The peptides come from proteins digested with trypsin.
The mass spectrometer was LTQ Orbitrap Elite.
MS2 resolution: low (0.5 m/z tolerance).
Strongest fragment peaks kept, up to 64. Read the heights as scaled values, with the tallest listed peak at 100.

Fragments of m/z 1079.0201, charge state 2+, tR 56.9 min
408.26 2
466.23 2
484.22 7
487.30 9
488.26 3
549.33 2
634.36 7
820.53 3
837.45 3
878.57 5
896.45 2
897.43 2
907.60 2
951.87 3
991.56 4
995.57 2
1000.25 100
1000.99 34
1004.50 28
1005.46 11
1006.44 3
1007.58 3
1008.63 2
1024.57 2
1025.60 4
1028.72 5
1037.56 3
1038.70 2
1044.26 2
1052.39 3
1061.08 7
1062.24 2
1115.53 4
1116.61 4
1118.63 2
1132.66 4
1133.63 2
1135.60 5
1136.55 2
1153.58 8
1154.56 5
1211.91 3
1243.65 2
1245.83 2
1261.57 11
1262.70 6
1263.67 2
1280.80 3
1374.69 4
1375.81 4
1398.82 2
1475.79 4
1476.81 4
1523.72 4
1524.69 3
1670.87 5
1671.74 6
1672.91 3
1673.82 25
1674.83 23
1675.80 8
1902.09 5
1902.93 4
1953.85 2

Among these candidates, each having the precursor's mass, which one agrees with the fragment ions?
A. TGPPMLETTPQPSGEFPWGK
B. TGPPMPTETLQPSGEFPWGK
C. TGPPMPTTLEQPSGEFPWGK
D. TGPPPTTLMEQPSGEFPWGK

C; TGPPMPTTLEQPSGEFPWGK.

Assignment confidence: 0.99
What each peak is: 487.30: y4 | 634.36: y5 | 820.53: y7 | 1004.50: y9 | 1132.66: y10 | 1261.57: y11 | 1374.69: y12 | 1475.79: y13 | 1673.82: y15 | 837.45: y15++ | 1000.25: y18++ | 1028.72: y19++ | 484.22: b5 | 896.45: b9 | 1025.60: b10 | 1153.58: b11 | 1523.72: b15 | 1670.87: b16 | 1953.85: b18 | 1115.53: y10-NH3 | 1243.65: y11-H2O | 466.23: b5-H2O | 878.57: b9-H2O | 1135.60: b11-H2O | 488.26: y4 M+1 | 1005.46: y9 M+1 | 1133.63: y10 M+1 | 1154.56: b11 M+1 | 1262.70: y11 M+1 | 1476.81: y13 M+1 | 1524.69: b15 M+1 | 1671.74: b16 M+1 | 1674.83: y15 M+1